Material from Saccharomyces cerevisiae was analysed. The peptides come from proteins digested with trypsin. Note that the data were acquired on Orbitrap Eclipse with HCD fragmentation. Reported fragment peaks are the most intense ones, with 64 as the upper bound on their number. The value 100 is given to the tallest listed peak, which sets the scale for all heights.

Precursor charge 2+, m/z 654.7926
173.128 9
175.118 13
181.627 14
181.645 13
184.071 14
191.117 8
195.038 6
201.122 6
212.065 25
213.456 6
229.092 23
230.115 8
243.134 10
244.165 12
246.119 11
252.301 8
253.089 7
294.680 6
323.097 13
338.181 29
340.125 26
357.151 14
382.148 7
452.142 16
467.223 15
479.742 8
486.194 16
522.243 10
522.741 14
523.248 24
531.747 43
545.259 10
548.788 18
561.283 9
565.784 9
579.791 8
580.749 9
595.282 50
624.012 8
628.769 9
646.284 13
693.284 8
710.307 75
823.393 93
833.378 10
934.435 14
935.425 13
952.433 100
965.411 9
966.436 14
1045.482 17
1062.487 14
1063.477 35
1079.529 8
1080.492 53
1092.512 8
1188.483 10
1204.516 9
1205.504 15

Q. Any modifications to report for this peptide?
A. No modification to report.

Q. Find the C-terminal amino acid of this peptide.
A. R, that is, arginine.

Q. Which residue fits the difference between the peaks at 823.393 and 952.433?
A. The step is 129.040; glutamate (E) has residue mass 129.043 and matches it.

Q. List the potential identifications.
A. NNQELDQEYR
Conf.: 0.99

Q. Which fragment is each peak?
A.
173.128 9 unknown
175.118 13 y1
181.627 14 unknown
181.645 13 unknown
184.071 14 unknown
191.117 8 unknown
195.038 6 unknown
201.122 6 unknown
212.065 25 b2-NH3
213.456 6 unknown
229.092 23 b2
230.115 8 unknown
243.134 10 EL internal
244.165 12 unknown
246.119 11 unknown
252.301 8 unknown
253.089 7 unknown
294.680 6 unknown
323.097 13 unknown
338.181 29 y2
340.125 26 b3-NH3
357.151 14 b3
382.148 7 unknown
452.142 16 unknown
467.223 15 y3
479.742 8 unknown
486.194 16 b4
522.243 10 unknown
522.741 14 unknown
523.248 24 unknown
531.747 43 y8-H2O++
545.259 10 unknown
548.788 18 unknown
561.283 9 unknown
565.784 9 unknown
579.791 8 unknown
580.749 9 unknown
595.282 50 y4
624.012 8 unknown
628.769 9 unknown
646.284 13 parent-NH3++
693.284 8 y5-NH3
710.307 75 y5
823.393 93 y6
833.378 10 unknown
934.435 14 unknown
935.425 13 unknown
952.433 100 y7
965.411 9 unknown
966.436 14 unknown
1045.482 17 unknown
1062.487 14 y8-H2O
1063.477 35 unknown
1079.529 8 unknown
1080.492 53 y8
1092.512 8 unknown
1188.483 10 unknown
1204.516 9 unknown
1205.504 15 unknown

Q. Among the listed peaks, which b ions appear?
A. b2, b3 and b4.

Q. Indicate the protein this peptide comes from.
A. Structural maintenance of chromosomes protein 4 (SMC4, Q12267), residues 1143 to 1152.